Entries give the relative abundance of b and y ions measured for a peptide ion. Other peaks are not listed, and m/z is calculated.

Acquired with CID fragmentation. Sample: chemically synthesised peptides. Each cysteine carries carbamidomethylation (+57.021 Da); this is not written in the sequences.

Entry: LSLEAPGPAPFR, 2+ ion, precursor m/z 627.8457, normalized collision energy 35
175.1190 1 y(1)+
201.1234 1 b(2)+
314.2074 4 b(3)+
322.1874 1 y(2)+
371.2057 2 y(7)++
406.7243 2 y(8)++
419.2401 9 y(3)+
443.2500 6 b(4)+
471.2456 1 y(9)++
490.2773 1 y(4)+
514.2871 27 b(5)+
527.7877 12 y(10)++
571.3036 2 y(11)++
587.3300 5 y(5)+
611.3399 3 b(6)+
644.3515 3 y(6)+
668.3614 3 b(7)+
741.4042 100 y(7)+
765.4141 1 b(8)+
812.4413 15 y(8)+
836.4512 7 b(9)+
933.5040 1 b(10)+
941.4839 6 y(9)+
1054.5680 2 y(10)+
1080.5724 1 b(11)+
1141.6000 1 y(11)+

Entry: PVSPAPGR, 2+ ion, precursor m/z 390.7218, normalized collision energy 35
175.1190 16 y(1)+
197.1284 34 b(2)+
232.1404 2 y(2)+
249.1452 5 y(5)++
284.1605 42 b(3)+
292.6612 9 y(6)++
329.1932 11 y(3)+
342.1954 5 y(7)++
400.2303 5 y(4)+
452.2504 6 b(5)+
497.2831 45 y(5)+
549.3031 2 b(6)+
584.3151 100 y(6)+
606.3246 2 b(7)+
683.3835 3 y(7)+

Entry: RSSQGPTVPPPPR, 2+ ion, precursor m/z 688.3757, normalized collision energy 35
244.1404 5 b(2)+
272.1717 4 y(2)+
307.1562 1 b(6)++
331.1725 10 b(3)+
369.2245 9 y(3)+
382.2267 1 y(7)++
407.2143 6 b(8)++
430.7531 2 y(8)++
455.7407 12 b(9)++
459.2310 3 b(4)+
459.2638 3 y(9)++
466.2773 11 y(4)+
504.2671 20 b(10)++
516.2525 9 b(5)+
523.2931 13 y(10)++
552.7935 7 b(11)++
563.3300 81 y(5)+
566.8091 6 y(11)++
601.3198 3 b(12)++
610.3251 3 y(12)++
613.3052 4 b(6)+
662.3984 12 y(6)+
714.3529 12 b(7)+
763.4461 2 y(7)+
813.4213 100 b(8)+
860.4988 12 y(8)+
910.4741 21 b(9)+
917.5203 14 y(9)+
1007.5269 9 b(10)+
1045.5789 11 y(10)+
1104.5796 3 b(11)+
1132.6110 12 y(11)+
1201.6324 11 b(12)+
1219.6429 23 y(12)+

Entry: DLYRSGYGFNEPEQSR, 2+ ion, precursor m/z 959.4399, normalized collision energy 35
390.2096 4 y(3)+
392.1816 1 b(3)+
456.7141 1 b(8)++
530.2484 1 b(9)++
532.2438 1 y(9)++
548.2827 3 b(4)+
616.3049 30 y(5)+
635.3148 1 b(5)+
651.7911 1 b(11)++
685.8022 1 y(12)++
692.3362 1 b(6)+
700.3175 1 b(12)++
745.3475 3 y(6)+
763.8528 2 y(13)++
828.8681 1 b(14)++
855.3995 3 b(7)+
859.3904 4 y(7)+
872.3841 1 b(15)++
901.9265 100 y(15)++
912.4210 2 b(8)+
1006.4589 1 y(8)+
1059.4894 3 b(9)+
1063.4803 5 y(9)+
1173.5323 5 b(10)+
1226.5437 2 y(10)+
1283.5651 4 y(11)+
1302.5750 24 b(11)+
1370.5972 10 y(12)+
1399.6277 1 b(12)+
1528.6703 5 b(13)+
1656.7289 1 b(14)+
1743.7609 1 b(15)+

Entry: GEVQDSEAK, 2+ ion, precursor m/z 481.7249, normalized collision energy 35
147.1128 10 y(1)+
187.0713 28 b(2)+
218.1499 17 y(2)+
275.1294 14 y(5)++
286.1397 28 b(3)+
339.1587 15 y(6)++
347.1925 25 y(3)+
388.6929 100 y(7)++
414.1983 25 b(4)+
434.2245 66 y(4)+
529.2253 19 b(5)+
549.2515 72 y(5)+
616.2573 44 b(6)+
677.3101 55 y(6)+
745.2999 19 b(7)+
776.3785 69 y(7)+
816.3370 12 b(8)+

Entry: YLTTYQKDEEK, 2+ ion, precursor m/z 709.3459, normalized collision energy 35
276.1554 17 y(2)+
277.1547 16 b(2)+
378.2024 7 b(3)+
388.6929 3 y(6)++
405.1980 11 y(3)+
449.7371 1 b(7)++
470.2245 7 y(7)++
479.2500 1 b(4)+
507.2505 1 b(8)++
520.2249 21 y(4)+
571.2722 100 y(9)++
571.7719 100 b(9)++
627.8143 17 y(10)++
636.2932 2 b(10)++
642.3134 3 b(5)+
648.3199 18 y(5)+
770.3719 4 b(6)+
776.3785 21 y(6)+
898.4669 4 b(7)+
939.4418 38 y(7)+
1013.4938 27 b(8)+
1040.4895 34 y(8)+
1141.5371 58 y(9)+
1142.5364 69 b(9)+
1254.6212 3 y(10)+
1271.5790 17 b(10)+